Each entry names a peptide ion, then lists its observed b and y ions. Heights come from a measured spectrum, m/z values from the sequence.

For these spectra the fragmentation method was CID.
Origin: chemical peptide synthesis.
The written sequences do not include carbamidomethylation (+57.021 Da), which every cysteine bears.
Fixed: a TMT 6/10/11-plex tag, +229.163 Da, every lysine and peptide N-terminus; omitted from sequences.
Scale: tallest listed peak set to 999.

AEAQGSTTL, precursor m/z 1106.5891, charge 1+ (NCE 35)
(430.250 440) (b2);(501.287 370) (b3);(606.309 30) (y6);(629.346 799) (b4);(677.346 20) (y7)
(686.367 430) (b5);(773.399 669) (b6);(806.389 20) (y8);(874.447 769) (b7);(975.494 999) (b8)

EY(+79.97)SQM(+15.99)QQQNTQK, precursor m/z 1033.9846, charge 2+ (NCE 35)
(359.213 330) (b1);(376.276 999) (y1);(488.275 120) (y6++);(504.334 390) (y2);(602.242 320) (b2)
(605.382 490) (y3);(625.822 120) (y8++);(689.274 210) (b3);(689.851 160) (y9++);(719.425 649) (y4)
(733.367 60) (y10++);(817.333 539) (b4);(847.484 739) (y5);(854.882 160) (y11++);(964.368 380) (b5)
(975.542 969) (y6);(1092.427 380) (b6);(1103.601 250) (y7);(1220.486 130) (b7);(1250.636 200) (y8)
(1348.544 460) (b8);(1378.695 40) (y9);(1462.587 380) (b9);(1465.727 500) (y10);(1691.693 150) (b11)

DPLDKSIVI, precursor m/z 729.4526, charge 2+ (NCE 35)
(231.170 20) (y2);(344.254 30) (y3);(345.197 515) (b1);(442.250 30) (b2);(514.313 131) (b5++)
(555.334 61) (b3);(557.358 303) (y8++);(614.371 999) (b7++);(663.905 999) (b8++);(670.361 706) (b4)
(788.544 575) (y5);(903.571 40) (y6);(1016.655 10) (y7);(1113.708 525) (y8);(1114.651 333) (b6)

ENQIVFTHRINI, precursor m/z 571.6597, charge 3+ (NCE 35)
(246.145 49) (y2);(326.698 122) (y5++);(359.213 97) (b1);(377.222 171) (y6++);(450.756 402) (y7++)
(473.256 183) (b2);(500.290 280) (y8++);(515.330 244) (y4);(556.832 816) (y9++);(601.314 999) (b3)
(652.389 426) (y5);(677.883 207) (y11++);(714.398 779) (b4);(734.417 439) (b10++);(753.437 463) (y6)
(791.439 134) (b11++);(813.467 573) (b5);(900.505 719) (y7);(960.535 73) (b6);(999.573 292) (y8)
(1061.583 49) (b7)

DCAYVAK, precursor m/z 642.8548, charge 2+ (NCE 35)
(345.197 889) (b1);(376.276 110) (y1);(447.313 170) (y2);(505.228 70) (b2);(546.381 120) (y3)
(576.265 60) (b3);(709.445 90) (y4);(739.328 90) (b4);(780.482 80) (y5);(838.397 110) (b5)
(909.434 70) (b6);(940.512 999) (y6)

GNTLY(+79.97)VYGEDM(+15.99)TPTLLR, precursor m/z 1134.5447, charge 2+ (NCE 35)
(401.287 180) (y3);(502.335 170) (y4);(546.274 10) (y9++);(599.388 529) (y5);(615.366 270) (b4)
(656.316 40) (y11++);(700.435 190) (y6);(827.365 20) (y13++);(847.471 939) (y7);(858.396 340) (b5)
(883.907 20) (y14++);(934.431 20) (y15++);(957.464 340) (b6);(962.498 380) (y8);(991.452 30) (y16++)
(1091.540 140) (y9);(1120.528 210) (b7);(1148.562 290) (y10);(1177.549 100) (b8);(1306.592 360) (b9)
(1311.625 350) (y11);(1410.693 260) (y12);(1421.619 999) (b10);(1568.654 70) (b11);(1653.723 210) (y13)
(1669.702 40) (b12);(1766.755 80) (b13);(1867.802 90) (b14);(1980.886 20) (b15);(1981.898 30) (y16)

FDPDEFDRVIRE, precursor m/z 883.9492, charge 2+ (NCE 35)
(377.239 50) (b1);(394.225 10) (y6++);(467.759 30) (y7++);(492.266 999) (b2);(516.314 20) (y4)
(532.280 100) (y8++);(638.320 549) (y10++);(672.415 180) (y5);(695.833 20) (y11++);(704.345 240) (b4)
(732.372 20) (b10++);(787.442 30) (y6);(810.423 340) (b11++);(833.388 80) (b5);(934.510 30) (y7)
(1063.553 110) (y8);(1095.483 240) (b7);(1275.633 360) (y10);(1463.737 10) (b10)